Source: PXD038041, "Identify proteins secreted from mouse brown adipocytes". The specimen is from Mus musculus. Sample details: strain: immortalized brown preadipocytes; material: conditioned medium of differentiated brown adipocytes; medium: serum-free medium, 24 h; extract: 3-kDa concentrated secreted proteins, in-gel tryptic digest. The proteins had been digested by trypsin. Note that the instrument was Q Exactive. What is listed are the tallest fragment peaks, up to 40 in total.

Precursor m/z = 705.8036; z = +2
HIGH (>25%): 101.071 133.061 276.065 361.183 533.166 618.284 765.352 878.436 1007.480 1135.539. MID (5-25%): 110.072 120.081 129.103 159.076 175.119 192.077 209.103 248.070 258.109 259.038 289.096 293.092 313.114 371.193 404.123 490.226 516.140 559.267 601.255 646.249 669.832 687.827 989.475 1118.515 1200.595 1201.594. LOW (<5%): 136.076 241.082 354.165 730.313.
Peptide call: DC[+57.0215]QELFQEGER
Conf.: very high
Calculated mass: 1409.5881 Da
Explained intensity: 76%
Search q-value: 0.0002
From protein: Angiopoietin-related protein 4 (Angptl4, Q9Z1P8)
Organism: Mus musculus
What each peak is: immonium Q 101.071, immonium F 120.081, y_1 175.119, a_2 248.070, int(QE) 258.109, b_2 276.065, int(C[+57.0215]Q) 289.096, y_3 361.183, int(QEL) 371.193, b_3 404.123, y_4 490.226, b_4-NH3 516.140, b_4 533.166, y_9-H2O^2 559.267, y_5-NH3 601.255, y_5 618.284, b_5 646.249, y_6 765.352, y_7 878.436, y_8-H2O 989.475, y_8 1007.480, y_9-NH3 1118.515, y_9 1135.539